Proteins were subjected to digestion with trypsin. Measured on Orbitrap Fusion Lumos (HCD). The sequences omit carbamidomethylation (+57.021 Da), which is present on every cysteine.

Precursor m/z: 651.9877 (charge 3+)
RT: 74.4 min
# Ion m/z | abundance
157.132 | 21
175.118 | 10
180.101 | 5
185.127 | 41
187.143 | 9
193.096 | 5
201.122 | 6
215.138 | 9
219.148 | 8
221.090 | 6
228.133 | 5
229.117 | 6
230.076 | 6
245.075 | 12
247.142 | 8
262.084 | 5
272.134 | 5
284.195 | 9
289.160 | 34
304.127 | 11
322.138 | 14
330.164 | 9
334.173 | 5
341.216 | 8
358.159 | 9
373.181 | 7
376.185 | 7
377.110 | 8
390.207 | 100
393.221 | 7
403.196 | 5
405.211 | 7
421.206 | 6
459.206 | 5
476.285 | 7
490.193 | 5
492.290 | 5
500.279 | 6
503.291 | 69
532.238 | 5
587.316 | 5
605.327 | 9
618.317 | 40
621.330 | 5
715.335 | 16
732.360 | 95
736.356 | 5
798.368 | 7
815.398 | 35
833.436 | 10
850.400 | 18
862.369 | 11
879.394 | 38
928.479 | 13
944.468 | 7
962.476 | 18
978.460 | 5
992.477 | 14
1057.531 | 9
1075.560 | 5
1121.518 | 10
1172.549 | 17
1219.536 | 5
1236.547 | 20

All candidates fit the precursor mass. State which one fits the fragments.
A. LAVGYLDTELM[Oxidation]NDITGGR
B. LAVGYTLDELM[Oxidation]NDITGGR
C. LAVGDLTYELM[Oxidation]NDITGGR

Answer: B

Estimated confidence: very high
Labelled peaks:
m/z 175.118: y1 +R
m/z 289.160: y3 +GG
m/z 390.207: y4 +T
m/z 503.291: y5 +I
m/z 618.317: y6 +D
m/z 732.360: y7 +N
m/z 879.394: y8 +M[Oxidation]
m/z 992.477: y9 +L
m/z 1121.518: y10 +E
m/z 1236.547: y11 +D
m/z 185.127: b2 +LA
m/z 284.195: b3 +V
m/z 341.216: b4 +G
m/z 605.327: b6 +YT
m/z 833.436: b8 +LD
m/z 962.476: b9 +E
m/z 1075.560: b10 +L
m/z 272.134: y3-17
m/z 373.181: y4-17
m/z 715.335: y7-17
m/z 815.398: y8-64
m/z 862.369: y8-17
m/z 928.479: y9-64
m/z 1172.549: y11-64
m/z 798.368: y14-18(2+)
m/z 587.316: b6-18
m/z 944.468: b9-18
m/z 157.132: a2
m/z 187.143: internal TL-28
m/z 193.096: internal GY-28
m/z 201.122: internal LD-28
m/z 215.138: internal TL
m/z 221.090: internal GY
m/z 228.133: internal AVG
m/z 229.117: internal LD
m/z 230.076: internal ND
m/z 245.075: internal DE
m/z 262.084: internal M[Oxidation]N
m/z 304.127: internal GYT-18
m/z 322.138: internal GYT
m/z 330.164: internal TLD
m/z 358.159: internal LDE
m/z 377.110: internal M[Oxidation]ND
m/z 421.206: internal VGYT
m/z 459.206: internal TLDE
m/z 490.193: internal LM[Oxidation]ND